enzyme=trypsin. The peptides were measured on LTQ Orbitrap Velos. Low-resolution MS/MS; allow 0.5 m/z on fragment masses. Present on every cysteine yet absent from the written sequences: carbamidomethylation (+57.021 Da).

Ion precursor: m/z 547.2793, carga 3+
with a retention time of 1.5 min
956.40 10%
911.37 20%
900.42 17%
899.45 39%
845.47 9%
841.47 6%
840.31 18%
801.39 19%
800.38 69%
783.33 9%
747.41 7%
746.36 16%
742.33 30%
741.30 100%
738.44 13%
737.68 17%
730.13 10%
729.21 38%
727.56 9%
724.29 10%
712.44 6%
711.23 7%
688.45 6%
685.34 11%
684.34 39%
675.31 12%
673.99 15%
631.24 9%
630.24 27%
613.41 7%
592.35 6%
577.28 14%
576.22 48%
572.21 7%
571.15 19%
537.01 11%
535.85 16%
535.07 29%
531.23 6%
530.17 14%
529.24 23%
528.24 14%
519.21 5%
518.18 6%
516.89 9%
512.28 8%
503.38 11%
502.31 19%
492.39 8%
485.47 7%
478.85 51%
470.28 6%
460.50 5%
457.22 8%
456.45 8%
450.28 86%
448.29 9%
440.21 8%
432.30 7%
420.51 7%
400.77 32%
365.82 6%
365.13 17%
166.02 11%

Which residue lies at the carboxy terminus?
Phenylalanine, i.e. F.

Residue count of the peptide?
Residues: 15.

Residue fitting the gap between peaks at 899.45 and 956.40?
Subtraction gives 56.95, which matches the residue mass of glycine (G) (57.02).

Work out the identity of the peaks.
166.02 [y1 +F], 571.15 [y4 +NYQ], 684.34 [y5 +L], 741.30 [y6 +G], 840.31 [y7 +V], 911.37 [y8 +A], 630.24 [b6], 365.13 [b7^2+ +V], 800.38 [b8 +A], 400.77 [b8^2+], 899.45 [b9 +V], 450.28 [b9^2+], 956.40 [b10 +G], 478.85 [b10^2+], 592.35 [b12^2+ +LN], 673.99 [b13^2+ +Y], 737.68 [b14^2+ +Q], 440.21 [y3-17], 724.29 [y6-17], 711.23 [b7-18], 783.33 [b8-17], 729.21 [b7 or b14-18^2+], 572.21 [y4 13C], 631.24 [b6 13C], 685.34 [y5 13C], 742.33 [y6 13C], 801.39 [b8 13C], 841.47 [y7 13C], 900.42 [b9 13C]

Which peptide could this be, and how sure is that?
VSTDNIVAVGLNYQF
Probability correct: 99%

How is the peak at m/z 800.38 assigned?
m/z 800.38, ion b8, the first 8 residues (VSTDNIVA), charge 1+.

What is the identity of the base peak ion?
m/z 741.30 is labelled y6, which refers to the last 6 residues (GLNYQF), charge 1+.

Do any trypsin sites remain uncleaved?
There are none.

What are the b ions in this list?
b6, b7, b8, b9, b10, b12, b13 and b14.